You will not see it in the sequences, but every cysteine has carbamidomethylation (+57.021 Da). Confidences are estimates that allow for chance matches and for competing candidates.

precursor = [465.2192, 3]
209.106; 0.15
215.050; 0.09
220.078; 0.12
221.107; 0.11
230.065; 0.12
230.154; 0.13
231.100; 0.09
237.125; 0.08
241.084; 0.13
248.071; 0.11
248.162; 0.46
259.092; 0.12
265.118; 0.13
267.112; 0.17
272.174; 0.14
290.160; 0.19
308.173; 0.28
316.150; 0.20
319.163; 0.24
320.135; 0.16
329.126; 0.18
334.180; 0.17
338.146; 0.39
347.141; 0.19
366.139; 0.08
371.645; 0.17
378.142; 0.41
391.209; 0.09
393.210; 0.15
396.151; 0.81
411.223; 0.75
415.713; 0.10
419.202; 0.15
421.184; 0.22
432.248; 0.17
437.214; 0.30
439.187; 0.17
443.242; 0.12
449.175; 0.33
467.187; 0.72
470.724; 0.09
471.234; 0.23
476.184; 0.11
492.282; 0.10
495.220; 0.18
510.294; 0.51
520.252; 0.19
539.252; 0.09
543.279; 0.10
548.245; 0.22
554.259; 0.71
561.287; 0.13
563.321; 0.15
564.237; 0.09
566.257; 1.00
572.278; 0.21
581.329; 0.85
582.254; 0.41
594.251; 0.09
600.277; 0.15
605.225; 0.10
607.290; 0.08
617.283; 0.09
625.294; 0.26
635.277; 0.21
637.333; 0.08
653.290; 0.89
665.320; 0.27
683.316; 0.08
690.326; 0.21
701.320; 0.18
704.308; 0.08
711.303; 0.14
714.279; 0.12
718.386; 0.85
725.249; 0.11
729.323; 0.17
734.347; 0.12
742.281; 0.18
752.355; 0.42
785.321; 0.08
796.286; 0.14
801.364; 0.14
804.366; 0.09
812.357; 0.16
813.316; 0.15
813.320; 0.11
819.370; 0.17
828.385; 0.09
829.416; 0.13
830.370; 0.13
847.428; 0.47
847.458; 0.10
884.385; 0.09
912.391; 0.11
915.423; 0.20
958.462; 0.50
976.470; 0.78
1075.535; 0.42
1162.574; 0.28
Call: ACSVEEHAVYTK (prob. 0.99)
Formula: C59H92N16O21S
Calculated mass: 1392.6344 Da
Precursor mass error: +1.0 ppm
Explained intensity: 49%
Bonds covered: 9 of 11
Fragment ions:
230.15	y2-H2O
248.16	y2
308.17	int. HAV
316.15	int. SVE
320.14	int. EHA-H2O
338.15	int. EHA
378.14	int. EEH-H2O
393.21	y3-H2O
396.15	int. EEH
411.22	y3
437.21	int. EHAV
467.19	int. EEHA
471.23	int. HAVY
476.18	int. CSVE
492.28	y4-H2O
495.22	int. VEEH
510.29	y4
563.32	y5-H2O
581.33	y5
653.29	y11-NH3++
718.39	y6
785.32	a7
813.32	b7
829.42	y7-H2O
847.43	y7
958.46	y8-H2O
976.47	y8
1075.54	y9
1162.57	y10

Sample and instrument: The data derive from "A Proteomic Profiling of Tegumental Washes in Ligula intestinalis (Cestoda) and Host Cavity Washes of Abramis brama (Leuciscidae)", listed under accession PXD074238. Sample details: extract: PBS wash with protease inhibitors. The digestion used trypsin. The instrument in this experiment was timsTOF Pro.